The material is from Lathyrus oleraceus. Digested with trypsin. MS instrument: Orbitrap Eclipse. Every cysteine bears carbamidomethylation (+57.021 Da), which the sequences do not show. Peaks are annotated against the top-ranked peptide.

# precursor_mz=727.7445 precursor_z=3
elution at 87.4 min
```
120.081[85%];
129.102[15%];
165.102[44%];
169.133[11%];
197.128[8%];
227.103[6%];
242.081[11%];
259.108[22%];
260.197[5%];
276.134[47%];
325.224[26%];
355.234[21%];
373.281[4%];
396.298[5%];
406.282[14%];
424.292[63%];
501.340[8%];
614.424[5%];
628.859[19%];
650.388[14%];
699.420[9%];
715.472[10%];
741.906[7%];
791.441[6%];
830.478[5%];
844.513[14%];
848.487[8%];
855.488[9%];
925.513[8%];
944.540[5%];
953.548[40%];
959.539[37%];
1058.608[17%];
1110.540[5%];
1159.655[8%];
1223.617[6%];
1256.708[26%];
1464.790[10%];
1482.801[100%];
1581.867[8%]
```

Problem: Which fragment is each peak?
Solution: [(260.197, "y2"), (373.281, "y3"), (501.340, "y4"), (614.424, "y5"), (715.472, "y6"), (844.513, "y7"), (959.539, "y8"), (1058.608, "y9"), (1159.655, "y10"), (1256.708, "y11"), (628.859, "y11^2"), (1482.801, "y13"), (741.906, "y13^2"), (1581.867, "y14"), (791.441, "y14^2"), (855.488, "y15^2"), (953.548, "y17^2"), (276.134, "b2"), (699.420, "b6"), (925.513, "b8"), (129.102, "y1-18"), (1464.790, "y13-18"), (944.540, "y17-18^2"), (259.108, "b2-17"), (169.133, "int PV-28"), (197.128, "int PV"), (227.103, "int PE"), (325.224, "int PVK"), (355.234, "int IQI"), (424.292, "int PVKV"), (650.388, "int PVKVPE"), (120.081, "Imm-F")]

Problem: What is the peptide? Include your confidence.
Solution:
* FQPVKVPEPTVDETIQILK [0.99]